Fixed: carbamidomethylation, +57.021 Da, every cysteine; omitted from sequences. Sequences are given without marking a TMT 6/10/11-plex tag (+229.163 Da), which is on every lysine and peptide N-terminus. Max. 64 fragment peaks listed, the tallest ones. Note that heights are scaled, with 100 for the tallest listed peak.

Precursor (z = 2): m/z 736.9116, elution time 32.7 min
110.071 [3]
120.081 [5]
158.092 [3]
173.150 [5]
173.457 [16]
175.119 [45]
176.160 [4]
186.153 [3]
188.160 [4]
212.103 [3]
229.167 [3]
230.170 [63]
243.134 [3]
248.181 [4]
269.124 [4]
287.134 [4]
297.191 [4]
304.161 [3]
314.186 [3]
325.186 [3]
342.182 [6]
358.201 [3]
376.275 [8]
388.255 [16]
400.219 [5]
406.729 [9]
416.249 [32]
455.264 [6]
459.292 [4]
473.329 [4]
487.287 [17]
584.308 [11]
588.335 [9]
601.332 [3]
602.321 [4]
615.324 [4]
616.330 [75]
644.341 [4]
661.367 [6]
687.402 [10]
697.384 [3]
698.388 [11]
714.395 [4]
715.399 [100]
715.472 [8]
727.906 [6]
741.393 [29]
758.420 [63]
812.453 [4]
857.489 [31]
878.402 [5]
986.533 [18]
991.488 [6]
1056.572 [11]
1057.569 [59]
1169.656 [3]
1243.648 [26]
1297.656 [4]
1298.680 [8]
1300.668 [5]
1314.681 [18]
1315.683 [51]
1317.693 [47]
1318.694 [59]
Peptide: WAEVPPFLER, 0.99
Modified residues: only the fixed ones
Chemical formula: C68[13C]4H106N15[15N]O17
Theoretical neutral mass: 1471.8026 Da
Precursor error: +4.1 ppm
Share of listed intensity explained: 65%
Backbone bonds with an ion: 8 of 9
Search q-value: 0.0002
Protein: Neurotrypsin (PRSS12, P56730)
Protein positions: 112-121
Residues the ladder does not order: P6-F7
Identified fragments: 715.40 b4, 616.33 b3, 230.17 intact tag, 758.42 y6, 1057.57 y9, 175.12 y1, 416.25 b1, 857.49 y7, 741.39 y6-NH3, 986.53 y8, 487.29 b2, 388.26 a1, 584.31 PPFLE internal, 1056.57 b7, 687.40 a4, 588.34 a3, 455.26 PPFL internal, 661.37 y5, 342.18 PPF internal, 727.91 p-H2O 2+, 120.08 imm(F), 400.22 y3-NH3, 812.45 b5, 644.34 y5-NH3, 287.13 y2-NH3, 459.29 a2, 158.09 y1-NH3, 243.13 LE internal, 1169.66 b8, 304.16 y2, 697.38 b4-H2O

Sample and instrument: Sample: Homo sapiens. Recorded for this sample: material: sperm from semen; clinical group: normal. The enzyme used for digestion was trypsin. The mass spectrometer used was Orbitrap Fusion, with HCD as the fragmentation method.